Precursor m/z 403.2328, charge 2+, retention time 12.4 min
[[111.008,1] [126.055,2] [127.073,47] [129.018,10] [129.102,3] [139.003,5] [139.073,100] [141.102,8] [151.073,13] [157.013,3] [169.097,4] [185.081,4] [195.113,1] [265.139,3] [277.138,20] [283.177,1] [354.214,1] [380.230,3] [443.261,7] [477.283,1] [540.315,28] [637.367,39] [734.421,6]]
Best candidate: APPPPGKAA
Probability: 80%
Other possibilities: APPPKQPA, 20%
More than one peptide fits the precursor and some of the fragments.
Annotation under the best match:
637.367  y7
540.315  y6
141.102  a2
443.261  y5
734.421  y8
169.097  b2
380.230  int. PPGK
477.283  int. PPPGK
354.214  int. PGKA
283.177  int. PGK

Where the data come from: The origin of the sample is Homo sapiens. Sample details: material: primary tumor tissue (large intestine); clinical group: mucinous adenocarcinoma; extract: HLA class I peptides (W6/32 immunoprecipitation). The experiment did not involve protease digestion of the sample. The spectra were recorded on Orbitrap Ascend.